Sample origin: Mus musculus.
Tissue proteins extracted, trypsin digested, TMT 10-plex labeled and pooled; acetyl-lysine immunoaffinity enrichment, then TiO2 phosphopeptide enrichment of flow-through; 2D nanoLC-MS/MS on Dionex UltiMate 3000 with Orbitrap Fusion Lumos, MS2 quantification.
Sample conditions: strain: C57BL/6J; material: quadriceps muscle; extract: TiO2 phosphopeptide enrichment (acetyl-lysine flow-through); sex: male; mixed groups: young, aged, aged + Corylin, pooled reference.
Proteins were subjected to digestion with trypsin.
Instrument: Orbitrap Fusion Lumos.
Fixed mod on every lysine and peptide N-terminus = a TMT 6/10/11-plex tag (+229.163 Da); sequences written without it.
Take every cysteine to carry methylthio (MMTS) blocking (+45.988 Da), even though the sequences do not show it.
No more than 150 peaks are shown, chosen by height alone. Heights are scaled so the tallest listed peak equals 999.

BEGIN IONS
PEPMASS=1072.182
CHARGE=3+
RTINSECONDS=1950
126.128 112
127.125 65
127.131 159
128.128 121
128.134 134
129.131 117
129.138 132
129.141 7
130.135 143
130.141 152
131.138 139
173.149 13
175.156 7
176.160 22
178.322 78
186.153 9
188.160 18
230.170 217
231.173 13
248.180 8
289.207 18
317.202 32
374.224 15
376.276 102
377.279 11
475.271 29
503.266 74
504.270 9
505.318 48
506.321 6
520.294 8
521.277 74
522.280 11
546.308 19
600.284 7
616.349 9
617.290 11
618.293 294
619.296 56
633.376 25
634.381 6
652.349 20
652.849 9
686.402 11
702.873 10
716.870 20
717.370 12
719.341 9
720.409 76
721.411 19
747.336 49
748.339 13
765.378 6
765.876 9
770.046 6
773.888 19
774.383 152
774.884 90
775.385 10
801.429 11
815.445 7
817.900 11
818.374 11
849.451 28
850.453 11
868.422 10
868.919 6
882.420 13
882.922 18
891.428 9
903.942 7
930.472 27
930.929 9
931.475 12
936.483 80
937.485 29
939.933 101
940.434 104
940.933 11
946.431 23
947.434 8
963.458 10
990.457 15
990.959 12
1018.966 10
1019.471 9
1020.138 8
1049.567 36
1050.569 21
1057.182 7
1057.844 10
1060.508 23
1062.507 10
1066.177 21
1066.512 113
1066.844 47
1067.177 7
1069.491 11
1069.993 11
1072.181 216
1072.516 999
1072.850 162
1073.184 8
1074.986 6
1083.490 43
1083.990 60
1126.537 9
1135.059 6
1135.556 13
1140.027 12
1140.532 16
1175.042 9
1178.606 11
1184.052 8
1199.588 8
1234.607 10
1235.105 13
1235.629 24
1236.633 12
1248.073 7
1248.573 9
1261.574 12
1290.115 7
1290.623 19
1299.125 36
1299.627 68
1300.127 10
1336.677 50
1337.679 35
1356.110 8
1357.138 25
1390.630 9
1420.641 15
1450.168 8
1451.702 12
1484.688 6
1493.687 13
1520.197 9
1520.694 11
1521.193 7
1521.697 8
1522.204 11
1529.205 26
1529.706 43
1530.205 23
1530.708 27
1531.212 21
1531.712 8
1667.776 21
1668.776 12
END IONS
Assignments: 126.128 -> reporter ion, 127.125 -> reporter ion, 127.131 -> reporter ion, 128.128 -> reporter ion, 128.134 -> reporter ion, 129.131 -> reporter ion, 129.138 -> reporter ion, 129.141 -> reporter ion, 130.135 -> reporter ion, 130.141 -> reporter ion, 131.138 -> reporter ion, 230.170 -> cleaved tag, 231.173 -> cleaved tag M+1, 289.207 -> a1, 317.202 -> b1, 374.224 -> b2, 376.276 -> y1, 377.279 -> y1 M+1, 475.271 -> a3, 503.266 -> b3, 504.270 -> b3 M+1, 505.318 -> y2, 506.321 -> y2 M+1, 600.284 -> b4-H2O, 616.349 -> y3-NH3, 618.293 -> b4, 619.296 -> b4 M+1, 633.376 -> y3, 634.381 -> y3 M+1, 652.349 -> b8 2+, 652.849 -> b8 2+ M+1, 686.402 -> EAQK internal, 716.870 -> b9 2+, 717.370 -> b9 2+ M+1, 719.341 -> a5, 720.409 -> y4, 721.411 -> y4 M+1, 747.336 -> b5, 748.339 -> b5 M+1, 765.378 -> b10-H2O 2+, 765.876 -> b10-NH3 2+, 774.383 -> b10 2+, 774.884 -> b10 2+ M+1, 775.385 -> b10 2+ M+2, 817.900 -> b11 2+, 818.374 -> b6, 849.451 -> y5, 850.453 -> y5 M+1, 882.420 -> b12 2+, 882.922 -> b12 2+ M+1, 930.929 -> b13-H2O 2+, 936.483 -> y6, 937.485 -> y6 M+1, 939.933 -> b13 2+, 940.434 -> b13 2+ M+1, 940.933 -> b13 2+ M+2, 946.431 -> b7, 947.434 -> b7 M+1, 990.457 -> b14 2+, 990.959 -> b14 2+ M+1, 1018.966 -> b15 2+, 1019.471 -> b15 2+ M+1, 1049.567 -> y7, 1050.569 -> y7 M+1, 1066.177 -> prec-H2O 3+, 1066.512 -> prec-NH3 3+, 1066.844 -> prec-NH3 3+ M+1, 1067.177 -> prec-NH3 3+ M+2, 1072.181 -> prec 3+, 1083.490 -> b16 2+, 1083.990 -> b16 2+ M+1, 1126.537 -> y16-NH3 2+, 1135.059 -> y16 2+, 1135.556 -> y16 2+ M+1, 1140.027 -> b17 2+, 1140.532 -> b17 2+ M+1, 1175.042 -> b18-NH3 2+, 1178.606 -> y8, 1234.607 -> y18 2+, 1235.105 -> y18 2+ M+1, 1235.629 -> y9, 1236.633 -> y9 M+1, 1248.073 -> b19 2+, 1248.573 -> b19 2+ M+1, 1290.115 -> y19-H2O 2+, 1290.623 -> y19-NH3 2+, 1299.125 -> y19 2+, 1299.627 -> y19 2+ M+1, 1300.127 -> y19 2+ M+2, 1336.677 -> y10, 1337.679 -> y10 M+1, 1451.702 -> y11, 1667.776 -> y13, 1668.776 -> y13 M+1
Candidates, best first:
#1 SGEN[Deamidated]EAQKEDSEDTGELSESQEK, probability 99%
Chemical formula: C122[13C]12H215N30[15N]3O57
Explained intensity: 68%
Organism: Mus musculus
Precursor neutral mass: 3213.524 Da